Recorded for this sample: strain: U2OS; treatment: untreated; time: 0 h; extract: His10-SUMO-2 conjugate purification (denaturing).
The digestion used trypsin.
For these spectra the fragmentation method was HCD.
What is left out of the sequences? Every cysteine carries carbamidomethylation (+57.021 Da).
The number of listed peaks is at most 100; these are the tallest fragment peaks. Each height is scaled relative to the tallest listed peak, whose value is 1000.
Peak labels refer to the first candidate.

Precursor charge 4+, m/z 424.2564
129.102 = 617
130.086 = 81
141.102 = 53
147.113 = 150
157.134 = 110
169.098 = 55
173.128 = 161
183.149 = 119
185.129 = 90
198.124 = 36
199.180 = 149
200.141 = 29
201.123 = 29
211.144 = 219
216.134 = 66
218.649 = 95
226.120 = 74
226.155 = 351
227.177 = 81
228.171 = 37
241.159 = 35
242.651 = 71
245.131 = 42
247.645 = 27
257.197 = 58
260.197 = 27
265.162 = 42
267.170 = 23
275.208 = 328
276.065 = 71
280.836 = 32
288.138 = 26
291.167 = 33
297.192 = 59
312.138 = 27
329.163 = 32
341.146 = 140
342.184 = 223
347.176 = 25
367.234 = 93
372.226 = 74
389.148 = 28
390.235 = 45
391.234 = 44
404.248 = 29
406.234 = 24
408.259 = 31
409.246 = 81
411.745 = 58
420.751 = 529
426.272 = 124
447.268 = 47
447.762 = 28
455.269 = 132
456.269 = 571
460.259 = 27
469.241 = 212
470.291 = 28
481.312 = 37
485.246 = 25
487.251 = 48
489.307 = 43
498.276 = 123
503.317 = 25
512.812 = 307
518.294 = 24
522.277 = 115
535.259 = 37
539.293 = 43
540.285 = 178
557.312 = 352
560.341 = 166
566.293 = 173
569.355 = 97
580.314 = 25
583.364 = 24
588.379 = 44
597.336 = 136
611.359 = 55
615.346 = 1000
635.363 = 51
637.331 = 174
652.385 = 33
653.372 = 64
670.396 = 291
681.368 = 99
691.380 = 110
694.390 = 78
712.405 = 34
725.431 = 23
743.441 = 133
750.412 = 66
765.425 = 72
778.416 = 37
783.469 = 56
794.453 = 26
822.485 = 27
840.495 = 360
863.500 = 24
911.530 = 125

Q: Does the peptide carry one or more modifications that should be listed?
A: No, there is none to report.

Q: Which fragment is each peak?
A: y1 +K at 147.113; y2 +K at 275.208; y3 +D at 390.235; y4 +Q at 518.294; y5 +P at 615.346; y6 +K at 743.441; y6 2+ at 372.226; y7 +P at 840.495; y7 2+ at 420.751; y7 3+ at 280.836; y8 +A at 911.530; y8 2+ at 456.269; y9 2+ +I at 512.812; y10 2+ +L at 569.355; b2 +SK at 216.134; b4 +PL at 426.272; b5 +M at 557.312; b6 +L at 670.396; y1-H2O at 129.102; y1-NH3 at 130.086; y2-H2O at 257.197; y5-H2O at 597.336; y6-H2O at 725.431; y7-H2O at 822.485; y7-H2O 2+ at 411.745; y8-H2O 2+ at 447.268; b2-H2O at 198.124; b4-H2O at 408.259; b4-NH3 at 409.246; b5-NH3 at 540.285; b6-H2O at 652.385; b6-NH3 at 653.372; internal AP-CO at 141.102; internal IA-CO at 157.134; internal AP at 169.098; internal PL-CO at 183.149; internal IA at 185.129; internal LI-CO at 199.180; internal PL at 211.144; internal PQ at 226.120; internal KP at 226.155; internal LI at 227.177; internal LM at 245.131; internal APK at 297.192; internal PQD at 341.146; internal PLM at 342.184; internal PLML at 455.269; internal KPQD at 469.241; internal PKPQD at 566.293; internal PKPQDK at 694.390

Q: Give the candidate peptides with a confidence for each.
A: SKPLMLIAPKPQDKK
Conf.: 99%

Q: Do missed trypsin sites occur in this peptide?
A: 1 found, after K14.

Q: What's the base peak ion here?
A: The identity of the m/z 615.346 peak is y5: the last 5 residues (PQDKK), charge 1+.

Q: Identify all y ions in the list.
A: y1, y2, y3, y4, y5, y6, y7, y8, y9 and y10.